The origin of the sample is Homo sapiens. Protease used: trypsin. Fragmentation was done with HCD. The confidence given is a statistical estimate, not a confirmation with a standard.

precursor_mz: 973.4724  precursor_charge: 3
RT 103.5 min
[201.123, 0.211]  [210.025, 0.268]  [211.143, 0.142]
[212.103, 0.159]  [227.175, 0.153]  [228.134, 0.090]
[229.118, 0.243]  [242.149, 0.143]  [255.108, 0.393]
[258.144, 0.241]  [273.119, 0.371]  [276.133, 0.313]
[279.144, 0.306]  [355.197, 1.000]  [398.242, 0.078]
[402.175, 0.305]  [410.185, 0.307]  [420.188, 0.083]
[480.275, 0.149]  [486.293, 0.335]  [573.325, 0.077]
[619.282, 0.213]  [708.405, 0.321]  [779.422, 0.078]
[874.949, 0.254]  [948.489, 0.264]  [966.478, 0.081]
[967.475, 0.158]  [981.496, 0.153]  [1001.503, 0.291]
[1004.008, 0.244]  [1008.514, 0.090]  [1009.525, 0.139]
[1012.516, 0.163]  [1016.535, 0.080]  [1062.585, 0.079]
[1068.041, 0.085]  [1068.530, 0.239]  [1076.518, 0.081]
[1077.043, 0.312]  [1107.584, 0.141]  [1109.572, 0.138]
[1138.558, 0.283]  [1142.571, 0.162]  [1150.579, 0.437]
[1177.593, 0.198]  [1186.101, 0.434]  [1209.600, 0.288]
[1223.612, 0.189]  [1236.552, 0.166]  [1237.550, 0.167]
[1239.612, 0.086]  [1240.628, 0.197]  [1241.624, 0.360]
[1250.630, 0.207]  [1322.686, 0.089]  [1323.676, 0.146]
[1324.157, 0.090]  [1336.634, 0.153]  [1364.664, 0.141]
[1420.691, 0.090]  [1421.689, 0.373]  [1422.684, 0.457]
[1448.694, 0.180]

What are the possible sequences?
[Carbamyl]-AGTFQAFEQFGQQLLAHGHYASPEIK, very likely

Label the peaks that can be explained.
ion	m/z
internal LL	227.175
internal QL	242.149
b3-H2O	255.108
b3	273.119
internal FQ	276.133
b4-H2O	402.175
b4	420.188
y4	486.293
y5	573.325
b6	619.282
y16^2	874.949
y17^2	948.489
prec-H2O^3	967.475
y9	1001.503
y18-NH3^2	1004.008
y18^2	1012.516
y19-H2O^2	1068.041
y19-NH3^2	1068.530
y19^2	1077.043
y10	1138.558
y20^2	1150.579
y21-NH3^2	1177.593
y21^2	1186.101
y11	1209.600
y22-NH3^2	1241.624
y12	1322.686

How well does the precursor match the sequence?
By calculation the m/z is 973.4789, which means an error of -6.6 ppm.

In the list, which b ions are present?
b3, b4 and b6.